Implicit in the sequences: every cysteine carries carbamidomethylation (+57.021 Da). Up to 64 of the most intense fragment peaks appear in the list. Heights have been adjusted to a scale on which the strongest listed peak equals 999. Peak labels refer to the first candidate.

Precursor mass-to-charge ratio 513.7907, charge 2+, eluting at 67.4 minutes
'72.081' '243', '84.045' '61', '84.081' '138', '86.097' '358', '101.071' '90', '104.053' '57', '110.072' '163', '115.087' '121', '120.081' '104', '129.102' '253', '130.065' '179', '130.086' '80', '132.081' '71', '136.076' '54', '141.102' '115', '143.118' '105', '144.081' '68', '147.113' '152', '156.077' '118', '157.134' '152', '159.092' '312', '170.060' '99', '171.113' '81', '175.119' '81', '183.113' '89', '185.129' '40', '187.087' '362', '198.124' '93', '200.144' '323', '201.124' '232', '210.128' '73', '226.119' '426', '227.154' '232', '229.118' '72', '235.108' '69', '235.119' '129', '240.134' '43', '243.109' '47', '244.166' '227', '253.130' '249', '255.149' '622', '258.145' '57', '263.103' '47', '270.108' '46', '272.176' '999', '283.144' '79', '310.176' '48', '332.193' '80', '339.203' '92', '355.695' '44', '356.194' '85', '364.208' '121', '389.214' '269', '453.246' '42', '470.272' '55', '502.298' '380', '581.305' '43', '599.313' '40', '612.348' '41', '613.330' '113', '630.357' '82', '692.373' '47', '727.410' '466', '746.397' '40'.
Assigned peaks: y1 +K (147.113); y3 +GQ (332.193); y4 +G (389.214); y5 +L (502.298); y6 +Q (630.357); y7 +P (727.410); y7^2 (364.208); y1-18 (129.102); y1-17 (130.086); y2-17 (258.145); y6-17 (613.330); y7-17^2 (355.695); a2 (272.176); int(GGQ) (243.109); int(IPQ) (339.203); int(QLGG) (356.194); int(PQLGG) (453.246); int(PQLGGQ) (581.305); Imm-Q-17 (84.045); Imm-K-17 (84.081); Imm-L/I (86.097); Imm-Q (101.071); Imm-W (159.092)
Ranking:
1. WIPQLGGQK | 99%
Calculated monoisotopic mass: 1025.5658 Da
Explained intensity: 44%
Bond coverage: 6 of 8
Protein: Probable quinol oxidase subunit 2 (qoxA, Q99V36)
Position in protein: 167-175
Measured neutral mass: 1025.567 Da
Termini: one end was not made by the enzyme
Order taken from the database: W1-I2, G7-Q8

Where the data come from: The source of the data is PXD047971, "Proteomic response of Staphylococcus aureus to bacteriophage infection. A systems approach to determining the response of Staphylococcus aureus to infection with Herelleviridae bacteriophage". In terms of species, the sample is from Staphylococcus aureus. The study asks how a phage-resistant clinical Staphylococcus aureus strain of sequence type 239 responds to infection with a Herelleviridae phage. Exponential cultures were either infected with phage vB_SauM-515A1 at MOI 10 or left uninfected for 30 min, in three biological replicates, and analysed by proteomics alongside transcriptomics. Recorded for this sample: strain: SA191REV (sequence type 239); material: cells; medium: LB. The proteins had been digested by trypsin. Analysis was carried out on Q Exactive HF.